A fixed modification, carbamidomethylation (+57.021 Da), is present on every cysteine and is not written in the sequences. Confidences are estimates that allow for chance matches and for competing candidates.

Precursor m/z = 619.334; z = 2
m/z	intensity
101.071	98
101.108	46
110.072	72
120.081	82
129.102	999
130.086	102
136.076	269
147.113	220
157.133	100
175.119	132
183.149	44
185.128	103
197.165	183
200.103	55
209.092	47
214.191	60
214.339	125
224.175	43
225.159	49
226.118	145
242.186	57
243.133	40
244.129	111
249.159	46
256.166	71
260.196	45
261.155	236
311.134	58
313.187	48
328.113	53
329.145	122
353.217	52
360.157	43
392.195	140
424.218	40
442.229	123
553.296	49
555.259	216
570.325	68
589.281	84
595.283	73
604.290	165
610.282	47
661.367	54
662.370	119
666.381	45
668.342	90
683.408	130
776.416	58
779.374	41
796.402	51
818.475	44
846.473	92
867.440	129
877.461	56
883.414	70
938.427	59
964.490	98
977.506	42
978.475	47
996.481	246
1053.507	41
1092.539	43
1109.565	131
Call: KIEAQIYMNK, 99%
Mods: none; Monoisotopic mass: 1236.6536 Da; Explained intensity: 66%; Backbone bonds with an ion: 9 of 9; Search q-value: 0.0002; Measured neutral mass: 1236.653 Da
Ion assignments:
101.071	98	imm Q
101.108	46	a1
110.072	72	none
120.081	82	none
129.102	999	y1-H2O
130.086	102	y1-NH3
136.076	269	imm Y
147.113	220	y1
157.133	100	none
175.119	132	none
183.149	44	none
185.128	103	none
197.165	183	none
200.103	55	int AQ
209.092	47	none
214.191	60	a2
214.339	125	none
224.175	43	b2-H2O
225.159	49	b2-NH3
226.118	145	none
242.186	57	b2
243.133	40	int IE
244.129	111	y2-NH3
249.159	46	none
256.166	71	none
260.196	45	none
261.155	236	y2
311.134	58	int EAQ-H2O
313.187	48	int AQI
328.113	53	none
329.145	122	int EAQ
353.217	52	b3-H2O
360.157	43	none
392.195	140	y3
424.218	40	none
442.229	123	int IEAQ
553.296	49	b5-NH3
555.259	216	y4
570.325	68	b5
589.281	84	none
595.283	73	none
604.290	165	none
610.282	47	none
661.367	54	none
662.370	119	none
666.381	45	b6-NH3
668.342	90	y5
683.408	130	b6
776.416	58	none
779.374	41	y6-NH3
796.402	51	y6
818.475	44	a7
846.473	92	b7
867.440	129	y7
877.461	56	none
883.414	70	none
938.427	59	none
964.490	98	none
977.506	42	b8
978.475	47	y8-H2O
996.481	246	y8
1053.507	41	none
1092.539	43	y9-NH3
1109.565	131	y9

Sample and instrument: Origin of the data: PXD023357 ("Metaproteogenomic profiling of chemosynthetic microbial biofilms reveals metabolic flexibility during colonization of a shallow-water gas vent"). Sample conditions: organism: microbial mat metagenome (Epsilon- and Gammaproteobacteria); material: filamentous microbial biofilm; setting: shallow-water marine gas vent, about 3 m depth; extract: total protein, Laemmli buffer and urea, in-gel trypsin digest; method: label-free nanoLC-MS/MS, C18, Q Exactive HF, data-dependent acquisition. The protein sample was treated with trypsin for digestion.